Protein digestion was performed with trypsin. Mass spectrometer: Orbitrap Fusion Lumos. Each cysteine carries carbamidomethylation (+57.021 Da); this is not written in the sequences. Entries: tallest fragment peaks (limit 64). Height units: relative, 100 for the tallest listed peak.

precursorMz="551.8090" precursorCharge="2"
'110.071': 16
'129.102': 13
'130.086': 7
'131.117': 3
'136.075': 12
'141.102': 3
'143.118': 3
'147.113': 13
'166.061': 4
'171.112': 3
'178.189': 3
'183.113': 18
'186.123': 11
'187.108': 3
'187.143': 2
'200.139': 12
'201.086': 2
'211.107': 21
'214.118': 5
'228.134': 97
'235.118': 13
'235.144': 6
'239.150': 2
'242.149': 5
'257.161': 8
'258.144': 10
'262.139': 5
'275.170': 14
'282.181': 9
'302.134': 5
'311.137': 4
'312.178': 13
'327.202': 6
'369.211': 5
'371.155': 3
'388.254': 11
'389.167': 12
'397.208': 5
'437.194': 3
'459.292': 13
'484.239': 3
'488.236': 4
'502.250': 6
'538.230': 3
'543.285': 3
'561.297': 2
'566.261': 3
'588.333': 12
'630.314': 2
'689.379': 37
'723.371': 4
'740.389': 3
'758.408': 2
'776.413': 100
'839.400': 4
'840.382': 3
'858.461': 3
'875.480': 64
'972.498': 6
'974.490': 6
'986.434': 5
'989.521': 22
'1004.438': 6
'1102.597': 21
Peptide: LNVSTEALQK, firm
Modifications: none | Calculated mass: 1101.6030 Da | Precursor error: +0.4 ppm | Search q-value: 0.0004 | Order not fixed by the main ion series: none
Assignments:
147.113	y1
275.170	y2
388.254	y3
459.292	y4
588.333	y5
689.379	y6
776.413	y7
875.480	y8
989.521	y9
228.134	b2
327.202	b3
129.102	y1-H2O
130.086	y1-NH3
257.161	y2-H2O
258.144	y2-NH3
758.408	y7-H2O
858.461	y8-NH3
972.498	y9-NH3
211.107	b2-NH3
397.208	b4-NH3
200.139	a2
186.123	int NV-CO
187.108	int VS
201.086	int EA
214.118	int NV
242.149	int LQ
302.134	int TEA
389.167	int STEA